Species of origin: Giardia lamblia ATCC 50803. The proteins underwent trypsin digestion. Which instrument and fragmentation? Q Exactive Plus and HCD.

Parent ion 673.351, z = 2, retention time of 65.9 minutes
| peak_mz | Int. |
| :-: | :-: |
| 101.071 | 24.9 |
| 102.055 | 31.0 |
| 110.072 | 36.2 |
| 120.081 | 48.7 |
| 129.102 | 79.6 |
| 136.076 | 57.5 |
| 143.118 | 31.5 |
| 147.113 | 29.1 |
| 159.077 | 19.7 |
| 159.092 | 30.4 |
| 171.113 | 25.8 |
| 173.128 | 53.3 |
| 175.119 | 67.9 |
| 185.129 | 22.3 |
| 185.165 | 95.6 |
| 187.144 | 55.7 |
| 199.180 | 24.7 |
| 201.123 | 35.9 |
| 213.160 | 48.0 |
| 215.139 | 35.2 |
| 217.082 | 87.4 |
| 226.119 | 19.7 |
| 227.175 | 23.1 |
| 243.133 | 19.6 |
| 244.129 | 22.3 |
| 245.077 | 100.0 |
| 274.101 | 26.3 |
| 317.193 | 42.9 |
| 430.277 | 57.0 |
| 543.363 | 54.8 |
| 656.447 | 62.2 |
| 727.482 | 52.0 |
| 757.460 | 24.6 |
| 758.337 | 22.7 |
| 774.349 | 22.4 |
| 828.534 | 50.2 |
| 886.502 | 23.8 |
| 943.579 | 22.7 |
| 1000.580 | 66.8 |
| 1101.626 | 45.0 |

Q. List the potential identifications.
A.
1. DETGDTALIIAAR | very high

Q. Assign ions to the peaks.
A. 102.055 (imm. E) | 159.077 (internal TG) | 175.119 (y1) | 185.129 (internal AL) | 199.180 (internal LI-CO) | 217.082 (a2) | 227.175 (internal LI) | 245.077 (b2) | 317.193 (y3) | 430.277 (y4) | 543.363 (y5) | 656.447 (y6) | 727.482 (y7) | 828.534 (y8) | 1000.580 (y10) | 1101.626 (y11)

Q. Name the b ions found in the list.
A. b2.